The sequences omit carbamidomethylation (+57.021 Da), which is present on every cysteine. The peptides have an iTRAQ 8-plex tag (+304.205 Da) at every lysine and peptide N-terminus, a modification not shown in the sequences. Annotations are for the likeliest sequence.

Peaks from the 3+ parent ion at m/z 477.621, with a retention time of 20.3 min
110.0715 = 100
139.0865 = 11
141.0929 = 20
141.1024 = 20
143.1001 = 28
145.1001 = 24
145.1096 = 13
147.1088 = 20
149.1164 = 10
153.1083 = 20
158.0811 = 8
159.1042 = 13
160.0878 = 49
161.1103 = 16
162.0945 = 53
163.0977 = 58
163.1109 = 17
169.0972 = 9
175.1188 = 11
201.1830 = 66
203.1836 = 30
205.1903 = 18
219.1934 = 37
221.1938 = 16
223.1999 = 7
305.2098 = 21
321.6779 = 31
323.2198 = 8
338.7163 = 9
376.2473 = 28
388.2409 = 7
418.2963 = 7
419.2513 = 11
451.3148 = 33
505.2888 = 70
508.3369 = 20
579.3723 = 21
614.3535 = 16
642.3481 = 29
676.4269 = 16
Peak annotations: y1 +K at 451.31, y2 +G at 508.34, y3 +A at 579.37, y4 +P at 676.43, y4++ at 338.72, b1 +A at 376.25, b2 +E at 505.29, b3 +H at 642.35, b3++ at 321.68, a3 at 614.35, imm(H) at 110.07, intact tag at 305.21
Best candidate: AEHIPAGK
How sure: confident
Modified residues: only the fixed ones
Monoisotopic mass: 1429.8503 Da
Intensity explained: 39%
Bond coverage: 7 of 7
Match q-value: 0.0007
From protein: PDZ and LIM domain protein 5 (PDLIM5, Q96HC4)
Location: 408-415
Organism: Homo sapiens
Measured neutral mass: 1429.841 Da
Order not shown by the fragments: none

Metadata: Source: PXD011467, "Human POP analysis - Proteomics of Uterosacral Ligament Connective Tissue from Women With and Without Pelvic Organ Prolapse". Sample species: Homo sapiens. Conditions of this sample: material: uterosacral ligament connective tissue. The sample was digested using trypsin. The instrument used was Q Exactive.